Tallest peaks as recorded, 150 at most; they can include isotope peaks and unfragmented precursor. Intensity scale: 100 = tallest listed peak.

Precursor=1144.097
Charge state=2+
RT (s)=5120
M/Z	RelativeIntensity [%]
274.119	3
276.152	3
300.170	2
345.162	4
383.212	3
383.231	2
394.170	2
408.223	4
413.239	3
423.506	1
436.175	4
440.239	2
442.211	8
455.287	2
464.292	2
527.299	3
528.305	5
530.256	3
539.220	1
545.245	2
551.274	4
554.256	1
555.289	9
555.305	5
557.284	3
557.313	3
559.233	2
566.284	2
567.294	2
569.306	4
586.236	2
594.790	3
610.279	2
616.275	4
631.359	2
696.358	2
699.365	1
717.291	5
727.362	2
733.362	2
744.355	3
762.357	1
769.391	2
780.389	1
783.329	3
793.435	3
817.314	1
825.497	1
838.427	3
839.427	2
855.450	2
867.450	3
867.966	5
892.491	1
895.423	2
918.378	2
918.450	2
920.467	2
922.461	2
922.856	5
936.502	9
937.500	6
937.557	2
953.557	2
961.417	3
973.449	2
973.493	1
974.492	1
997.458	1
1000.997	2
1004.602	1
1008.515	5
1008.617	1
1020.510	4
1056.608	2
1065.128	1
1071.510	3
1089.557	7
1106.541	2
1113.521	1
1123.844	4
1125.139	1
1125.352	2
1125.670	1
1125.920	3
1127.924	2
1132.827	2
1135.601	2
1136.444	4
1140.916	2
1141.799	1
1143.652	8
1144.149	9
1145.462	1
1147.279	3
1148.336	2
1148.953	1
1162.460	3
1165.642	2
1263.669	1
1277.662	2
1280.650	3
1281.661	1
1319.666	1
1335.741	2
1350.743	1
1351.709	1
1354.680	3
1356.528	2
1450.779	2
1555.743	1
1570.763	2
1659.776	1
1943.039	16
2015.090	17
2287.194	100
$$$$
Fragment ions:
566.284,y6
793.435,y9 +GGI
922.461,y10 +E
1943.039,y19
274.119,b2 +IC(cam)
345.162,b3 +A
442.211,b4 +P
555.289,b5 +I
838.427,b7 +PW
1008.515,b9 +VA
527.299,a5
1135.601,parent-NH3^2+
2287.194,parent
839.427,b7 13C
Assignment: IC(cam)APIPWVAPFIEGGIGASFGK
Est. probability: 90%
Other candidates: none close
Modified residues: carbamidomethylation on C2
Elemental formula: C109H163N25O27S
Monoisotopic mass: 2286.1871 Da
Explained intensity: 38%
Bonds covered: 9 of 21
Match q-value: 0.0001
Protein match: Outer membrane protein beta-barrel domain-containing protein (SAMN05444388_101163, A0A1M5FY92)
Taxon: Flavobacterium johnsoniae

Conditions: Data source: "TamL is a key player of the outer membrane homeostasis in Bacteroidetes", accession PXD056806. The sample analysed here came from Flavobacterium johnsoniae. The sample: medium: CYE medium. Proteins were proteolysed with trypsin. Tandem mass spectra were obtained on timsTOF Pro.